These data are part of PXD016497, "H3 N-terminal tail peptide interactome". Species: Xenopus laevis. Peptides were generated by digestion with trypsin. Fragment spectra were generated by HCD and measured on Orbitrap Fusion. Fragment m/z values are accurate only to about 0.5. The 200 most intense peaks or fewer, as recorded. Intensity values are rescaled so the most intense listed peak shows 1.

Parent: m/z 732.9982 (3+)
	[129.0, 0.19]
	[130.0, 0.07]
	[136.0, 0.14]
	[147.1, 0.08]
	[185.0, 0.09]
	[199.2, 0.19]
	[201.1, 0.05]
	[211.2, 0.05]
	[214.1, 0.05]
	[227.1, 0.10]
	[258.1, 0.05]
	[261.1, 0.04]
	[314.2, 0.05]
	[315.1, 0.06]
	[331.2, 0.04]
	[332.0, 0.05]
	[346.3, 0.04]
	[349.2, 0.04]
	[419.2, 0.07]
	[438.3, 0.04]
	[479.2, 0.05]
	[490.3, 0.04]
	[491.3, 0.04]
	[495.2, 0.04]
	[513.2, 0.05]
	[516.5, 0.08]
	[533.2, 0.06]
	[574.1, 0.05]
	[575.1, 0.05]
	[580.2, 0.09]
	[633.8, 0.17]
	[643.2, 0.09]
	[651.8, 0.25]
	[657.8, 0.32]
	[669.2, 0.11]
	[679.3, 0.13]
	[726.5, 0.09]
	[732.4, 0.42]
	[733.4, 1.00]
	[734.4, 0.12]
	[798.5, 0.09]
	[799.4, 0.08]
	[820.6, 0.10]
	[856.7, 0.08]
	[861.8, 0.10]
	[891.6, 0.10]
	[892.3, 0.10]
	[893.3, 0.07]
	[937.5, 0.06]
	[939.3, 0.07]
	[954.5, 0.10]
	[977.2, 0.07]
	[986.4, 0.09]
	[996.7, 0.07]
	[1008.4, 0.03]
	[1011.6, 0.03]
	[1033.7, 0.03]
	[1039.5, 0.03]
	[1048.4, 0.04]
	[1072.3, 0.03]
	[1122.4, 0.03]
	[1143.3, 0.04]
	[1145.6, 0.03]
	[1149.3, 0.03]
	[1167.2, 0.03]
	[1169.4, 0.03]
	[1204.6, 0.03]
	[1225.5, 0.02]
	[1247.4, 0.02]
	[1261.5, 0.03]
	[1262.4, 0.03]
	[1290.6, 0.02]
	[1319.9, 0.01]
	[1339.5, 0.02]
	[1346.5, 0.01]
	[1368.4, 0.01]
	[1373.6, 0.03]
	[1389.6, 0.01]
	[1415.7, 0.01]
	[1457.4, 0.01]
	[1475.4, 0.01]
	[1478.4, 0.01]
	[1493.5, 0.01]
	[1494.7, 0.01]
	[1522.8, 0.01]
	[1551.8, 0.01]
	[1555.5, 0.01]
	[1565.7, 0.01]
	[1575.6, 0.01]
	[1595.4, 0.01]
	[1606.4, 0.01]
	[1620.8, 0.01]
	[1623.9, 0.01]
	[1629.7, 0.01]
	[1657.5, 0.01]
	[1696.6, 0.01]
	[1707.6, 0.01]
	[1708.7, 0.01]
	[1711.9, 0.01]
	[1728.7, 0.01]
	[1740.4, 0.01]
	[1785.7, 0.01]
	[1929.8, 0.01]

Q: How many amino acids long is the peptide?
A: A total of 21 residues.

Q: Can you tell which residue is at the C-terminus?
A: K = lysine.

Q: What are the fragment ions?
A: 147.1 is y1 | 261.1 is y3 | 419.2 is y5 | 533.2 is y6 | 1204.6 is y12 | 1261.5 is y13 | 1389.6 is y14 | 820.6 is y16^2+ | 937.5 is y18^2+ | 657.8 is y19^3+ | 227.1 is b2 | 129.0 is y1-H2O | 199.2 is a2

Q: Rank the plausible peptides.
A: IIPSFM(ox)CQGGDFTNHNGTGGK
Chance of being right: 99%
Other contenders: n/a